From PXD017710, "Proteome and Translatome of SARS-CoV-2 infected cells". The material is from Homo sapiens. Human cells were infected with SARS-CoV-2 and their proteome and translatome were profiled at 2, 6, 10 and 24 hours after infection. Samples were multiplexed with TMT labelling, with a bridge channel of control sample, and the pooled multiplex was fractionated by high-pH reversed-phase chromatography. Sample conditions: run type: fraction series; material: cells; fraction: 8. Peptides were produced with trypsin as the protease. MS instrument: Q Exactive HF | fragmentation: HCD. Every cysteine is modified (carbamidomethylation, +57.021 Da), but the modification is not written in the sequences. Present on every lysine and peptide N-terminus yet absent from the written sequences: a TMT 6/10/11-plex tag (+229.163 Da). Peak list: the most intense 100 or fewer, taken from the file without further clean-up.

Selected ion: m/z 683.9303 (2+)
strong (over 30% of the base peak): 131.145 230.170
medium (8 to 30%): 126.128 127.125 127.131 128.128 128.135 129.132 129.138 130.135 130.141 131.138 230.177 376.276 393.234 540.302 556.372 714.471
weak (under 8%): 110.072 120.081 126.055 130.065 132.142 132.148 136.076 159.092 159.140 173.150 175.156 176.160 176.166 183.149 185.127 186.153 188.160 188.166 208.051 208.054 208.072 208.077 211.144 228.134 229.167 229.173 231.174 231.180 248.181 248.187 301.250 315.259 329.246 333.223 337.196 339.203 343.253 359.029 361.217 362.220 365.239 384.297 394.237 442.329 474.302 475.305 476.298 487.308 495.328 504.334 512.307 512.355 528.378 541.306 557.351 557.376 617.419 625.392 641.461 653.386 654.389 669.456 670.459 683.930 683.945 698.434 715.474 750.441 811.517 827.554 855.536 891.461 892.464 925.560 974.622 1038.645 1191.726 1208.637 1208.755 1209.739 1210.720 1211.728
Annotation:
y1 +K	376.276
y2 +Q	504.334
y3 +L	617.419
y4 +P	714.471
y5 +L	827.554
y6 +F	974.622
b1 +Y	393.234
b2 +F	540.302
b3 +L	653.386
b4 +P	750.441
y2-NH3	487.308
a1	365.239
a2	512.307
a3	625.392
prec 2+	683.930
internal-PLQ	339.203
imm. F	120.081
imm. Y	136.076
whole tag	230.170
reporter ion	126.128
reporter ion	127.125
reporter ion	127.131
reporter ion	128.128
reporter ion	128.135
reporter ion	129.132
reporter ion	129.138
reporter ion	130.135
reporter ion	130.141
reporter ion	131.138
reporter ion	131.145
reporter ion iso1	132.142
reporter ion iso1	132.148
whole tag iso1	231.174
b1 iso1	394.237
b2 iso1	541.306
b3 iso1	654.389
y4 iso1	715.474
Interpretation: YFLPLQK (0.99)
Modifications: only the fixed ones | Calculated monoisotopic mass: 1365.8426 Da | Share of listed intensity explained: 72% | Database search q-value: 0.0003 | Organism: Homo sapiens | Measured neutral mass: 1365.846 Da | Order not fixed by the main ion series: none